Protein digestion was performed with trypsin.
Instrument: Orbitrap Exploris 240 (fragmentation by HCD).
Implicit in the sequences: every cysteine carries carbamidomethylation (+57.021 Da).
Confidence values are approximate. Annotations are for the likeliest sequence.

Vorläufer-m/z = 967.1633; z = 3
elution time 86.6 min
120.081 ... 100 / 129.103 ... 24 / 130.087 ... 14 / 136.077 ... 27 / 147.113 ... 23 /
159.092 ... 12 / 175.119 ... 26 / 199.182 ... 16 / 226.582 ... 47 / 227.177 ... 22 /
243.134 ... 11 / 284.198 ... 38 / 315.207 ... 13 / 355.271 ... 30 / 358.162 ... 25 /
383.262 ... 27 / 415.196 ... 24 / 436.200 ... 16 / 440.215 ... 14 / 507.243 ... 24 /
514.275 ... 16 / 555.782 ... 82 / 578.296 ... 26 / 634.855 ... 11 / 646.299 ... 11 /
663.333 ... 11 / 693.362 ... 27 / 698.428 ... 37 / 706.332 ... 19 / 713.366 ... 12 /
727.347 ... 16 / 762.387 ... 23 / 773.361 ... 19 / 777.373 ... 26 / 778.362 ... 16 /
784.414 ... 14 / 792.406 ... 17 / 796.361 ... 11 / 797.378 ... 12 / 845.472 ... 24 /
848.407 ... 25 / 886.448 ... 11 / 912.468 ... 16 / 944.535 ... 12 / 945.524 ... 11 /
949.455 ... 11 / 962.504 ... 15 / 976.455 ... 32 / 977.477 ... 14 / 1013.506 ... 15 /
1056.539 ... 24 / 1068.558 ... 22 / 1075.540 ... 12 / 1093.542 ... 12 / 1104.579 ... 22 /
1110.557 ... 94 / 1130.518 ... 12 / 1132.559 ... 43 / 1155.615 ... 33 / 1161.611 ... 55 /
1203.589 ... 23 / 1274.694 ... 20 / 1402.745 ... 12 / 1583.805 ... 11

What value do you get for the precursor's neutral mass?
It is 2898.468 Da, since (m/z − 1.00728) × 3 gives that value.

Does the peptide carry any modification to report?
Yes, it has oxidation on M27.

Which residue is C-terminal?
The residue is arginine (R).

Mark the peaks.
175.119 y1, 436.200 y3, 507.243 y4, 706.332 y6, 777.373 y7, 848.407 y8, 976.455 y9, 1075.540 y10, 1132.559 y11, 1203.589 y12, 227.177 b2, 284.198 b3, 383.262 b4, 1056.539 b10, 1155.615 b11, 1583.805 b15, 514.275 y5-CH4SO, 713.366 y7-CH4SO, 784.414 y8-CH4SO, 912.468 y9-CH4SO, 1068.558 y11-CH4SO, 199.182 a2, 355.271 a4, 358.162 int. IED

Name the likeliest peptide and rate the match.
ILGVPTSECVVIEDALAGVQAAQAANM(ox)R (prob. 0.99)

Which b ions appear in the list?
b2, b3, b4, b10, b11 and b15.

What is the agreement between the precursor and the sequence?
Theoretical m/z 967.1599; mass error +3.5 ppm.

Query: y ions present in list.
y1, y3, y4, y6, y7, y8, y9, y10, y11 and y12.

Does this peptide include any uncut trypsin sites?
No.